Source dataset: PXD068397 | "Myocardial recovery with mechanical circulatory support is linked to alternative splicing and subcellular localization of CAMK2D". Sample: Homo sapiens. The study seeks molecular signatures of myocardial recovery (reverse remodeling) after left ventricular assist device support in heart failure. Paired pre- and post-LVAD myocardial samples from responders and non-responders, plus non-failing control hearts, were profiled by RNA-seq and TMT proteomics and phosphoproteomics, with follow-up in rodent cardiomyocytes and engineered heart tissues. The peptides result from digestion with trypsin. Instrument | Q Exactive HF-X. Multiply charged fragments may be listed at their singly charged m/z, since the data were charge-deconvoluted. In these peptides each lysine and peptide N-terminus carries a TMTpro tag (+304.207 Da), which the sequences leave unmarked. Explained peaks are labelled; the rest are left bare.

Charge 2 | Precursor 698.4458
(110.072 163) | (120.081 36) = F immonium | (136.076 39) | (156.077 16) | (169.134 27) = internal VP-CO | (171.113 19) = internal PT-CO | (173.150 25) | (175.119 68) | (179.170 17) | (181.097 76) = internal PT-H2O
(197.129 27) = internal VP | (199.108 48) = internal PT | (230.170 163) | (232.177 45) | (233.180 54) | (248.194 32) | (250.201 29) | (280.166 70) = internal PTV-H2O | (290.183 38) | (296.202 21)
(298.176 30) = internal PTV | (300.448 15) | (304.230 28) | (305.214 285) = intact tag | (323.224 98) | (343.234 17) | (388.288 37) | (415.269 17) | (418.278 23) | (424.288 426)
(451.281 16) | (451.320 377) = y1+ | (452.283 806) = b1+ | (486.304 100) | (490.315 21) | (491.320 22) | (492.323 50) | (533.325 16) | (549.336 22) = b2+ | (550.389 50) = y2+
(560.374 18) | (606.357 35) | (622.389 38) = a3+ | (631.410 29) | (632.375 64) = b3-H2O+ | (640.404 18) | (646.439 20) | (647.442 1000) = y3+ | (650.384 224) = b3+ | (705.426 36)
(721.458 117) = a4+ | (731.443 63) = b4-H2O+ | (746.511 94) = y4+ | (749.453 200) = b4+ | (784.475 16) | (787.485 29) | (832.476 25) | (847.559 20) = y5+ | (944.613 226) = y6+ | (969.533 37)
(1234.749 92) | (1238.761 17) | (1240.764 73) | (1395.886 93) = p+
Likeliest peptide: FPTVPVK, 99%
PTMs: only the fixed ones
Monoisotopic mass: 1394.8783 Da
Bond coverage: 6 of 6
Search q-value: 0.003
Precursor neutral mass: 1394.877 Da